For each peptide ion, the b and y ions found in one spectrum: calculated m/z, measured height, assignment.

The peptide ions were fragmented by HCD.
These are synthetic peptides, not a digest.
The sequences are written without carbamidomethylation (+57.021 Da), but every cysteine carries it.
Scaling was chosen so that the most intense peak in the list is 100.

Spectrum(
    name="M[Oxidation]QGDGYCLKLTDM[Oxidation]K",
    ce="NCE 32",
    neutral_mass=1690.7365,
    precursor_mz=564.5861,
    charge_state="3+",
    data=[(147.113,23,"y1"),(276.101,24,"b2"),(294.148,100,"y2"),(312.157,4,"y5(2+)"),(333.123,4,"b3"),(376.205,11,"y6(2+)"),(409.175,11,"y3"),(432.747,5,"y7(2+)"),(448.150,4,"b4"),(505.171,4,"b5"),(510.223,33,"y4"),(512.762,23,"y8(2+)"),(594.294,11,"y9(2+)"),(622.804,32,"y10(2+)"),(623.307,53,"y5"),(642.292,3,"b11(2+)"),(680.318,17,"y11(2+)"),(699.805,10,"b12(2+)"),(708.828,67,"y12(2+)"),(751.402,22,"y6"),(772.858,4,"y13(2+)"),(828.265,2,"b7"),(864.486,12,"y7"),(941.349,2,"b8"),(1024.517,12,"y8")]
)

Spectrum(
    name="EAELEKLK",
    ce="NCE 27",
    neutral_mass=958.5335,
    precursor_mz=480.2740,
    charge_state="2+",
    data=[(147.113,97,"y1"),(201.087,53,"b2"),(260.197,41,"y2"),(315.713,21,"y5(2+)"),(330.130,25,"b3"),(380.234,27,"y6(2+)"),(388.292,61,"y3"),(415.753,46,"y7(2+)"),(443.214,8,"b4"),(517.334,100,"y4"),(572.256,7,"b5"),(630.419,100,"y5"),(700.351,3,"b6"),(759.461,87,"y6"),(813.435,30,"b7")]
)

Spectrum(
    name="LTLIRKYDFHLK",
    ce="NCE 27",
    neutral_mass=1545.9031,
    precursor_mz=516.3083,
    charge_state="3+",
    data=[(147.113,6,"y1"),(215.139,16,"b2"),(260.197,6,"y2"),(272.666,1,"y4(2+)"),(397.256,1,"y3"),(411.711,1,"y6(2+)"),(444.787,2,"b7(2+)"),(502.300,3,"b8(2+)"),(544.324,12,"y4"),(553.809,3,"y8(2+)"),(610.351,19,"y9(2+)"),(644.364,21,"b10(2+)"),(659.351,3,"y5"),(666.893,96,"y10(2+)"),(700.906,10,"b11(2+)"),(717.417,100,"y11(2+)"),(725.503,1,"b6"),(822.414,2,"y6"),(950.509,1,"y7"),(1003.594,1,"b8")]
)

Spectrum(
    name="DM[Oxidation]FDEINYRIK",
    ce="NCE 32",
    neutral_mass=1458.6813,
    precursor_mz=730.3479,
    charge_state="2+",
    data=[(147.113,9,"y1"),(260.197,9,"y2"),(263.070,100,"b2"),(347.206,1,"y5(2+)"),(403.748,2,"y6(2+)"),(410.138,15,"b3"),(416.298,18,"y3"),(468.269,7,"y7(2+)"),(525.165,16,"b4"),(525.783,7,"y8(2+)"),(579.361,24,"y4"),(599.317,28,"y9(2+)"),(600.753,1,"b9(2+)"),(654.208,11,"b5"),(657.295,1,"b10(2+)"),(672.834,11,"y10(2+)"),(693.404,73,"y5"),(767.292,1,"b6"),(806.488,48,"y6"),(881.335,1,"b7"),(935.531,49,"y7"),(1044.398,1,"b8"),(1050.558,56,"y8"),(1197.626,57,"y9"),(1200.499,3,"b9"),(1313.583,1,"b10")]
)

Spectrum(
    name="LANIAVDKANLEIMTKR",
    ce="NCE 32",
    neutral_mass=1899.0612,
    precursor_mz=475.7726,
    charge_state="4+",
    data=[(175.119,21,"y1"),(185.128,39,"b2"),(202.634,1,"y3(2+)"),(268.155,7,"y4(2+)"),(299.171,45,"b3"),(303.214,5,"y2"),(324.697,17,"y5(2+)"),(389.218,3,"y6(2+)"),(401.901,3,"y10(3+)"),(404.262,27,"y3"),(412.255,4,"b4"),(413.245,1,"b8(2+)"),(440.243,3,"y11(3+)"),(445.760,3,"y7(2+)"),(473.266,7,"y12(3+)"),(483.293,2,"b5"),(496.945,20,"y13(3+)"),(502.781,3,"y8(2+)"),(505.785,3,"b10(2+)"),(534.640,9,"y14(3+)"),(535.302,51,"y4"),(538.300,13,"y9(2+)"),(562.327,1,"b11(2+)"),(572.654,5,"y15(3+)"),(575.990,1,"b16(3+)"),(596.333,7,"y16(3+)"),(602.348,23,"y10(2+)"),(648.386,40,"y5"),(659.861,41,"y11(2+)"),(709.395,40,"y12(2+)"),(744.914,100,"y13(2+)"),(777.429,21,"y6"),(801.456,12,"y14(2+)"),(825.483,1,"b8"),(858.477,1,"y15(2+)"),(890.513,7,"y7"),(896.520,1,"b9"),(1004.556,13,"y8"),(1010.563,2,"b10"),(1075.593,13,"y9"),(1203.688,1,"y10"),(1318.715,2,"y11")]
)

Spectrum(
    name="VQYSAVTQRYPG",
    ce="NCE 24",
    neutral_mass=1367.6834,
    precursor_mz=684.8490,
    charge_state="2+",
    data=[(173.092,50,"y2"),(228.134,100,"b2"),(336.155,11,"y3"),(391.198,21,"b3"),(478.230,6,"b4"),(492.257,14,"y4"),(517.275,22,"b9(2+)"),(549.267,15,"b5"),(571.285,14,"y10(2+)"),(598.807,19,"b10(2+)"),(620.315,16,"y5"),(635.315,6,"y11(2+)"),(647.333,4,"b11(2+)"),(648.335,11,"b6"),(721.363,50,"y6"),(749.383,2,"b7"),(820.431,32,"y7"),(877.441,2,"b8"),(891.468,21,"y8"),(978.500,41,"y9"),(1033.542,9,"b9"),(1141.564,83,"y10"),(1196.606,35,"b10"),(1269.622,1,"y11")]
)

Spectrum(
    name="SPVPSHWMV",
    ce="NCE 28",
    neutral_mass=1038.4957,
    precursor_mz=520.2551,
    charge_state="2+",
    data=[(118.086,9,"y1"),(185.092,52,"b2"),(284.160,27,"b3"),(396.195,17,"b7(2+)"),(605.304,15,"b6"),(756.350,100,"y6"),(855.418,18,"y7")]
)

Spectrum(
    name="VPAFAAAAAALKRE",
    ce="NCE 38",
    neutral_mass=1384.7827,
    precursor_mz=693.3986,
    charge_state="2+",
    data=[(148.060,2,"y1"),(197.128,73,"b2"),(268.166,55,"b3"),(304.162,14,"y2"),(379.730,3,"y7(2+)"),(415.234,30,"b4"),(450.767,7,"y9(2+)"),(486.271,16,"b5"),(486.285,16,"y10(2+)"),(545.341,12,"y4"),(557.308,5,"b6"),(559.819,11,"y11(2+)"),(595.338,5,"y12(2+)"),(616.378,27,"y5"),(628.345,3,"b7"),(643.864,23,"y13(2+)"),(687.415,46,"y6"),(699.382,1,"b8"),(758.452,65,"y7"),(829.489,87,"y8"),(900.526,100,"y9"),(954.541,4,"b11"),(971.563,92,"y10"),(1118.632,52,"y11"),(1189.669,51,"y12"),(1286.722,9,"y13")]
)

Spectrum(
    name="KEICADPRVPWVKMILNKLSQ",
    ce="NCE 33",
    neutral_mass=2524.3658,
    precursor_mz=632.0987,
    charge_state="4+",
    data=[(147.076,30,"y1"),(234.108,16,"y2"),(258.145,2,"b2"),(347.193,1,"y3"),(371.229,6,"b3"),(473.773,1,"y8(2+)"),(475.287,3,"y4"),(531.260,2,"b4"),(535.277,1,"b9(2+)"),(537.821,9,"y9(2+)"),(583.803,1,"b10(2+)"),(587.355,1,"y10(2+)"),(589.330,11,"y5"),(602.297,2,"b5"),(603.690,100,"y15(3+)"),(646.355,1,"b16(3+)"),(676.843,5,"b11(2+)"),(702.414,17,"y6"),(717.324,75,"b6"),(719.055,1,"y18(3+)"),(726.377,7,"b12(2+)"),(756.750,2,"y19(3+)"),(790.424,3,"b13(2+)"),(799.764,1,"y20(3+)"),(815.499,10,"y7"),(946.539,8,"y8"),(1074.634,2,"y9")]
)

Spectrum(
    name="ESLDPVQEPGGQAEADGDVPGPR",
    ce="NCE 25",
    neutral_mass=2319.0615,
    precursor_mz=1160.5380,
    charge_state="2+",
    data=[(175.119,1,"y1"),(217.082,2,"b2"),(272.172,2,"y2"),(329.193,3,"y3"),(330.166,1,"b3"),(426.246,49,"y4"),(445.193,9,"b4"),(525.314,22,"y5"),(542.246,4,"b5"),(640.341,2,"y6"),(641.314,17,"b6"),(697.363,17,"y7"),(711.834,11,"y15(2+)"),(769.373,18,"b7"),(776.355,2,"y16(2+)"),(812.390,6,"y8"),(840.385,8,"y17(2+)"),(883.427,10,"y9"),(898.415,57,"b8"),(938.445,56,"y19(2+)"),(995.468,1,"b9"),(995.959,9,"y20(2+)"),(1012.469,6,"y10"),(1052.490,3,"b10"),(1052.501,3,"y21(2+)"),(1083.506,9,"y11"),(1109.511,1,"b11"),(1211.565,3,"y12"),(1237.570,3,"b12"),(1268.587,4,"y13"),(1308.607,2,"b13"),(1325.608,5,"y14"),(1422.661,100,"y15"),(1437.649,1,"b14"),(1508.686,1,"b15"),(1551.703,18,"y16"),(1623.713,1,"b16"),(1679.762,8,"y17"),(1680.735,8,"b17"),(1778.830,1,"y18"),(1875.883,2,"y19"),(1894.830,1,"b19")]
)

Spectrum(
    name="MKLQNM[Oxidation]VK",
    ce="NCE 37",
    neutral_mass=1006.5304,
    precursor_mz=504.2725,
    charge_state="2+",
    data=[(147.113,100,"y1"),(246.181,13,"y2"),(260.143,24,"b2"),(373.227,25,"b3"),(393.217,7,"y3"),(438.752,26,"y7(2+)"),(507.260,28,"y4"),(635.318,14,"y5"),(748.402,65,"y6")]
)

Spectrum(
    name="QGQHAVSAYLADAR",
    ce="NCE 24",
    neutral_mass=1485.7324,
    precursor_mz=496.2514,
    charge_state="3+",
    data=[(175.119,2,"y1"),(181.095,1,"y3(2+)"),(216.614,2,"y4(2+)"),(226.106,1,"b4(2+)"),(246.156,51,"y2"),(261.625,5,"b5(2+)"),(273.156,12,"y5(2+)"),(311.159,5,"b6(2+)"),(314.146,1,"b3"),(354.687,9,"y6(2+)"),(361.183,24,"y3"),(390.193,14,"b8(2+)"),(432.220,100,"y4"),(433.722,1,"y8(2+)"),(451.205,2,"b4"),(471.725,14,"b9(2+)"),(483.256,1,"y9(2+)"),(522.242,5,"b5"),(528.267,4,"b10(2+)"),(545.304,74,"y5"),(563.786,1,"b11(2+)"),(587.304,1,"y11(2+)"),(621.299,7,"b12(2+)"),(621.310,7,"b6"),(651.333,2,"y12(2+)"),(679.844,3,"y13(2+)"),(708.367,31,"y6"),(779.379,34,"b8"),(866.437,18,"y8"),(942.443,24,"b9"),(965.505,2,"y9"),(1036.542,1,"y10"),(1055.527,1,"b10")]
)

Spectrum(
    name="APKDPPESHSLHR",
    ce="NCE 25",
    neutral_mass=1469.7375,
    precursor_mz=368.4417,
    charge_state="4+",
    data=[(169.097,5,"b2"),(175.119,14,"y1"),(206.613,17,"b4(2+)"),(246.133,2,"y6(3+)"),(255.140,3,"b5(2+)"),(256.651,5,"y4(2+)"),(297.192,5,"b3"),(303.666,1,"b6(2+)"),(312.178,8,"y2"),(321.498,6,"y8(3+)"),(325.180,17,"y5(2+)"),(353.849,26,"y9(3+)"),(368.696,35,"y6(2+)"),(412.219,40,"b4"),(425.262,9,"y3"),(433.217,26,"y7(2+)"),(434.890,11,"y11(3+)"),(467.241,50,"y12(3+)"),(481.744,78,"y8(2+)"),(509.272,17,"b5"),(512.294,27,"y4"),(530.270,100,"y9(2+)"),(587.784,9,"y10(2+)"),(649.353,6,"y5"),(651.831,6,"y11(2+)"),(736.385,10,"y6"),(865.427,4,"y7"),(962.480,4,"y8")]
)

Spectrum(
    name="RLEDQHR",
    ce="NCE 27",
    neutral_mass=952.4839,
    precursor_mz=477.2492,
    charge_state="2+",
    data=[(175.119,65,"y1"),(312.178,2,"y2"),(390.193,3,"b6(2+)"),(399.235,3,"b3"),(440.236,90,"y3"),(514.262,100,"b4"),(555.263,8,"y4"),(642.321,10,"b5"),(779.379,44,"b6"),(797.390,20,"y6")]
)